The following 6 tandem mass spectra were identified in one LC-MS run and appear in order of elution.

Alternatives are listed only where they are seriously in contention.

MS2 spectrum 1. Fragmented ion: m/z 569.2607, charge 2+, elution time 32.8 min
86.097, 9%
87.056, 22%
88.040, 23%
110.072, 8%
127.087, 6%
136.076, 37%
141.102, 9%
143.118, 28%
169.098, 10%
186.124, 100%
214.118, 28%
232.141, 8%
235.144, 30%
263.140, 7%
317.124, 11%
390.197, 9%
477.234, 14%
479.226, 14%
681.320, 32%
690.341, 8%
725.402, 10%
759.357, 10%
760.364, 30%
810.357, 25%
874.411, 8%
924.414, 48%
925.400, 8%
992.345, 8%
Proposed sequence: NVNEGFSGGEK
Reliability: very high
Formula: C47H72N14O19
Taxon: Chlamydomonas reinhardtii
Observed mass: 1136.507 Da
Fragment assignments: a1 87.056; a2 186.124; b2 214.118; y4 390.197; y5 477.234; y7 681.320; y8 810.357; y9 924.414

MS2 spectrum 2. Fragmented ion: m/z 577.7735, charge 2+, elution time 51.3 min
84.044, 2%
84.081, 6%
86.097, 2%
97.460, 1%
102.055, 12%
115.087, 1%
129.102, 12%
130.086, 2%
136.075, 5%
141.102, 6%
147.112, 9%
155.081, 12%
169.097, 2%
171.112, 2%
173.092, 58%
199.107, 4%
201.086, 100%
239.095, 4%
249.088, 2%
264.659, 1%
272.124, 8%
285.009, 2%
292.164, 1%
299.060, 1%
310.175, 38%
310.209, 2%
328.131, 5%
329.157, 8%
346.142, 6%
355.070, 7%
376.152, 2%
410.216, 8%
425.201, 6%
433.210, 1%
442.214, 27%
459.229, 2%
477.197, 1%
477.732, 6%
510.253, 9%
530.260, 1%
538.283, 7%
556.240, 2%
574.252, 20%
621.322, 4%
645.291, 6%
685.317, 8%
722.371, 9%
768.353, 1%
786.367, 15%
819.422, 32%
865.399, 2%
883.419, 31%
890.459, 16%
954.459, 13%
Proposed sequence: AEAPTM(+15.99)LDYK
Reliability: very high
Formula: C50H79N11O18S
Taxon: Chlamydomonas reinhardtii
Observed mass: 1153.532 Da
Fragment assignments: imm. E-H2O 84.044; imm. K-NH3 84.081; imm. L/I 86.097; imm. E 102.055; y1-H2O 129.102; y1-NH3 130.086; imm. Y 136.075; int(AP-CO) 141.102; y1 147.112; int(AP) 169.097; int(PT-CO) 171.112; a2 173.092; int(PT) 199.107; b2 201.086; int(TM(+15.99)) 249.088; b3 272.124; y2-H2O 292.164; y2 310.175; int(PTM(+15.99)-H2O) 328.131; int(PTM(+15.99)) 346.142; int(M(+15.99)LD) 376.152; y7-CH4SO++ 410.216; y3 425.201; y7-H2O++ 433.210; y7++ 442.214; int(PTM(+15.99)L) 459.229; int(TM(+15.99)LD) 477.197; y8++ 477.732; y4 538.283; int(PTM(+15.99)LD) 574.252; y5-CH4SO 621.322; y5 685.317; y6-CH4SO 722.371; y6-H2O 768.353; y6 786.367; y7-CH4SO 819.422; y7 883.419; y8-CH4SO 890.459; y8 954.459

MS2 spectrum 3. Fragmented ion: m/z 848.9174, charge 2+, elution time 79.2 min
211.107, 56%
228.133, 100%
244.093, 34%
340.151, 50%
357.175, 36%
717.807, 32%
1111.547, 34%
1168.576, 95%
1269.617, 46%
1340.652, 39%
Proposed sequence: LNEATGTIDYETLEK
Reliability: high
Formula: C73H117N17O29
Taxon: Chlamydomonas reinhardtii
Observed mass: 1695.820 Da
Fragment assignments: b2-NH3 211.107; b2 228.133; int(NE) 244.093; b3-NH3 340.151; b3 357.175; y9 1111.547; y10 1168.576; y11 1269.617; y12 1340.652

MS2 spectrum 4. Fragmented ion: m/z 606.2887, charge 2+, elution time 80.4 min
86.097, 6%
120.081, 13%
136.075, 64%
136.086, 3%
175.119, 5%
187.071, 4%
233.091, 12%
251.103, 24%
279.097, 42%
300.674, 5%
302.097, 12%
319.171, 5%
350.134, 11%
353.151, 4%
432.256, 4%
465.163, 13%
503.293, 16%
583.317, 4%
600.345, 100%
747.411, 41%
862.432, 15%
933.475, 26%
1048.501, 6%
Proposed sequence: YDADFPAISGR
Reliability: very high
Formula: C54H78N14O18
Taxon: Chlamydomonas reinhardtii
Observed mass: 1210.563 Da
Fragment assignments: imm. L/I 86.097; imm. F 120.081; imm. Y 136.075; y1 175.119; int(DA) 187.071; a2 251.103; b2 279.097; y6++ 300.674; int(DAD) 302.097; y3 319.171; b3 350.134; y4 432.256; b4 465.163; y5 503.293; y6-NH3 583.317; y6 600.345; y7 747.411; y8 862.432; y9 933.475; y10 1048.501

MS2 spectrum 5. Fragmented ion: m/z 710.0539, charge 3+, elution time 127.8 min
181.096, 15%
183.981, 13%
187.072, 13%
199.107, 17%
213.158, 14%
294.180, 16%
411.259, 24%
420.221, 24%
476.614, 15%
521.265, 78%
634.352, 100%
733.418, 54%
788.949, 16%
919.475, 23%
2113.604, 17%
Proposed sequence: GIPTLVILDGETGEVITTSGR
Reliability: high
Formula: C92H158N24O33
Taxon: Chlamydomonas reinhardtii
Observed mass: 2127.140 Da
Fragment assignments: int(PT-H2O) 181.096; int(GE) 187.072; int(PT) 199.107; int(LV) 213.158; int(PTLV) 411.259; y4 420.221; y5 521.265; y6 634.352; y7 733.418; y9 919.475

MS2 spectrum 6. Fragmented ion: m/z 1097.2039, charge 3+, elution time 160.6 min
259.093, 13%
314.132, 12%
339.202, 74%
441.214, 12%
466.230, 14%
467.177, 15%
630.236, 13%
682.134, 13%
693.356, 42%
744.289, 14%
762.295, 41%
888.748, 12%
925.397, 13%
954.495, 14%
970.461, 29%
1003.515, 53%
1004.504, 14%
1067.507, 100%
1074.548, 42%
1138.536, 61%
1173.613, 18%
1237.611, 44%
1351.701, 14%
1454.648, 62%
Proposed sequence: EPEEYNPGPVDLNPLQFLVAPTDLAEFM(+15.99)K
Reliability: high
Formula: C150H225N33O48S
Taxon: Chlamydomonas reinhardtii
Observed mass: 3288.590 Da
Fragment assignments: int(EE) 259.093; int(PTD) 314.132; int(PLQ) 339.202; y3 441.214; int(PGPVD) 466.230; b4-H2O 467.177; b5-H2O 630.236; b6-H2O 744.289; b6 762.295; y8 970.461; y9-CH4SO 1003.515; y9 1067.507; y10-CH4SO 1074.548; y10 1138.536; y11-CH4SO 1173.613; y11 1237.611; b13 1454.648

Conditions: This one is from Chlamydomonas reinhardtii. Experimental condition: material: soluble secretome of mating gametes; extract: SDS-PAGE gel slice, tryptic digest. The protein sample was treated with trypsin for digestion. Instrument = Orbitrap Fusion.